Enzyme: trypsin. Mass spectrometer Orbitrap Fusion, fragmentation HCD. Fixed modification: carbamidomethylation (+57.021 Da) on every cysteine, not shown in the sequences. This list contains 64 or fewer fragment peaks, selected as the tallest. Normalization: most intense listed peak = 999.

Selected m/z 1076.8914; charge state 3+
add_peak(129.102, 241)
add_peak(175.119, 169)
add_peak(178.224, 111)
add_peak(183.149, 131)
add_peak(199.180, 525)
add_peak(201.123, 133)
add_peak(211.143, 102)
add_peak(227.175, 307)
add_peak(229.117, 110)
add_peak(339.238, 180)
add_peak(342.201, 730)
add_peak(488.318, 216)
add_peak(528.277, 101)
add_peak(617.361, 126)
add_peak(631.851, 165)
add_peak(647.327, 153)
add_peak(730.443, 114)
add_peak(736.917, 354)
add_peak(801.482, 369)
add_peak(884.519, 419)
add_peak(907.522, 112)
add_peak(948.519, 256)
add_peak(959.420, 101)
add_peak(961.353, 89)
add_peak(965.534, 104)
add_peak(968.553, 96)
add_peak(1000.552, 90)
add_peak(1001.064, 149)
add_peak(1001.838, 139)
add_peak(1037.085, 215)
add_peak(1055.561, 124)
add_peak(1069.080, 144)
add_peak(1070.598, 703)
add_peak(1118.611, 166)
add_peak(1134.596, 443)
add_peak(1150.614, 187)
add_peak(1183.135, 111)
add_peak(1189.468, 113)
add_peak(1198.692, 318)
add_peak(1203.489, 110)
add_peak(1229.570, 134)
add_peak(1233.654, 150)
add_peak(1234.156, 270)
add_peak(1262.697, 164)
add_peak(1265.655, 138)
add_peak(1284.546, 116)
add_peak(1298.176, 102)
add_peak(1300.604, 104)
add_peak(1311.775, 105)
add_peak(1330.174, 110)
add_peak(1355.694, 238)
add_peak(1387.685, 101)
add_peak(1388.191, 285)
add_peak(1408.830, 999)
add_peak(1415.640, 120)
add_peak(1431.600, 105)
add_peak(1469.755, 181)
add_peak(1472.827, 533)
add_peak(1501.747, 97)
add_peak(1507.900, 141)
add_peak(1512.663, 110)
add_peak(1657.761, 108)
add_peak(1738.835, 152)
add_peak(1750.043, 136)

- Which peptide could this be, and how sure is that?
  LLDIDETEYHADGGKVPIKWM(ox)ALESILR - very high

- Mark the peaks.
  175.12 y1, 488.32 y4, 617.36 y5, 730.44 y6, 801.48 y7, 948.52 y8, 1134.60 y9, 1262.70 y10, 631.85 y10^2, 1472.83 y12, 736.92 y12^2, 907.52 y16^2, 1000.55 y18^2, 1069.08 y19^2, 1150.61 y20^2, 1265.66 y22^2, 1330.17 y23^2, 1387.69 y24^2, 1501.75 y26^2, 227.18 b2, 342.20 b3, 1229.57 b10, 1300.60 b11, 1415.64 b12, 1657.76 b15, 884.52 y8-CH4SO, 1070.60 y9-CH4SO, 1198.69 y10-CH4SO, 1311.78 y11-CH4SO, 1408.83 y12-CH4SO, 1507.90 y13-CH4SO, 1750.04 y16-CH4SO, 968.55 y18-CH4SO^2, 1037.09 y19-CH4SO^2, 1118.61 y20-CH4SO^2, 1233.65 y22-CH4SO^2, 1298.18 y23-CH4SO^2, 1355.69 y24-CH4SO^2, 1469.76 y26-CH4SO^2, 1738.84 b16-H2O, 199.18 a2, 1055.56 precursor-CH4SO^3, 183.15 internal-PI-CO, 201.12 internal-SI, 211.14 internal-PI, 229.12 internal-LD, 339.24 internal-PIK, 1234.16 y22-CH4SO^2 M+1, 1388.19 y24^2 M+1

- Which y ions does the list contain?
  y1, y4, y5, y6, y7, y8, y9, y10, y12, y16, y18, y19, y20, y22, y23, y24 and y26.

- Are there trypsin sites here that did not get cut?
  Cleavage was missed after K15 and K19, for a total of 2.